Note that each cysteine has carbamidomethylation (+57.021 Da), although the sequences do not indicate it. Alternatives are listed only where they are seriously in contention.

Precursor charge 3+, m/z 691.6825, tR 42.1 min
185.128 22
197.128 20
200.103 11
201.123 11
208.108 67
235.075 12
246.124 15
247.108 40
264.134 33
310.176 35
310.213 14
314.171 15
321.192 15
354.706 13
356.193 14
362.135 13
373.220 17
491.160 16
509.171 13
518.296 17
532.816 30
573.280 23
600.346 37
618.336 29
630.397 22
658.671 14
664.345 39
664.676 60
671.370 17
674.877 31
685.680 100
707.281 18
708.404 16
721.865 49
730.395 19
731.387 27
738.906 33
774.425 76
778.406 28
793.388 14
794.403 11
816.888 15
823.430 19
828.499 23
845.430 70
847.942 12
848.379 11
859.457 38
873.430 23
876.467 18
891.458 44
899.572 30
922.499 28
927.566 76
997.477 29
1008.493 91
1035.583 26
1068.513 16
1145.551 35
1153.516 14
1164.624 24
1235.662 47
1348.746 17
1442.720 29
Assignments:
ion	m/z
y2+ +YK	310.176
y5+ +REI	708.404
y5++	354.706
y6+ +D	823.430
y7+ +V	922.499
y8+ +L	1035.583
y8++	518.296
y9+ +E	1164.624
y10+ +A	1235.662
y10++	618.336
y11+ +I	1348.746
y11++	674.877
y12++ +Q	738.906
y13++ +A	774.425
y14++ +M(ox)	847.942
y15++ +S	891.458
y12-NH3++	730.395
y15-CH4SO++	859.457
b3-NH3+	362.135
b4-NH3+	509.171
b6-H2O+	707.281
b14-H2O++	816.888
b15-H2O++	873.430
a2+	264.134
parent-H2O+++	685.680
internal IAE	314.171
Interpretation: QYSM(ox)AQIAELVDREIYK
Assignment confidence: 99%
Elemental formula: C91H145N23O30S
Precursor mass error: +0.4 ppm
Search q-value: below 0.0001
Source protein: NADH dehydrogenase (Ubiquinone)-like protein (CTHT_0048740, G0SB35)
Organism: Chaetomium thermophilum
Observed mass: 2072.026 Da

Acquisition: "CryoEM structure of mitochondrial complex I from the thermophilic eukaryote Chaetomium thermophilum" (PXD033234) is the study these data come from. Origin (species): Thermochaetoides thermophila. The sample: material: purified mitochondrial complex I. The protein sample was treated with trypsin for digestion. Measured on Orbitrap Fusion Lumos (HCD).